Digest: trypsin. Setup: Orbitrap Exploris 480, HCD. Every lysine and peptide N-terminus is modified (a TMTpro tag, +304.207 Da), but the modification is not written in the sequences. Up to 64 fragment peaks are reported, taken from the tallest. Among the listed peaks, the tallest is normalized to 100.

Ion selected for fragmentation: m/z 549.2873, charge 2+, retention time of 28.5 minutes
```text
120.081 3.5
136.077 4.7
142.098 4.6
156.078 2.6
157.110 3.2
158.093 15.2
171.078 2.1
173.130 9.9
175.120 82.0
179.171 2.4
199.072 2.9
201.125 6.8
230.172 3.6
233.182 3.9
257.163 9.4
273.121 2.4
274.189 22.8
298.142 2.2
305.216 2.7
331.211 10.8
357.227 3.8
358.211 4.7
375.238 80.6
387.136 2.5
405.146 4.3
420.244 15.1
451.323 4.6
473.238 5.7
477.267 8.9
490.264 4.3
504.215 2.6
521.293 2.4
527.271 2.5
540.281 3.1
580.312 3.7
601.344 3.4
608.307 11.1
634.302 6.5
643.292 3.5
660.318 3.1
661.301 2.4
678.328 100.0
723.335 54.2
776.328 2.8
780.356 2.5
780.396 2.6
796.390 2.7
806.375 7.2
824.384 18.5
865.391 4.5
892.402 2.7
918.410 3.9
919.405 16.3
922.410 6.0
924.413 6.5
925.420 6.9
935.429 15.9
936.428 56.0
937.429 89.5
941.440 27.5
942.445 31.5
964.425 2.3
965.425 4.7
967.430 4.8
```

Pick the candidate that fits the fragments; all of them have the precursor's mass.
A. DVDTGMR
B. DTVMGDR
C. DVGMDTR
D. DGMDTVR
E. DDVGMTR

Result: D, DGMDTVR.

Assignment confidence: 99%
Fragment assignments: 175.120 -> y1, 274.189 -> y2, 375.238 -> y3, 490.264 -> y4, 678.328 -> y6, 420.244 -> b1, 477.267 -> b2, 608.307 -> b3, 723.335 -> b4, 824.384 -> b5, 157.110 -> y1-H2O, 158.093 -> y1-NH3, 257.163 -> y2-NH3, 357.227 -> y3-H2O, 358.211 -> y3-NH3, 473.238 -> y4-NH3, 660.318 -> y6-H2O, 661.301 -> y6-NH3, 806.375 -> b5-H2O, 580.312 -> a3, 796.390 -> a5, 540.281 -> p-H2O 2+, 173.130 -> int. TV-CO, 201.125 -> int. TV, 405.146 -> int. GMDT, 305.216 -> tag ion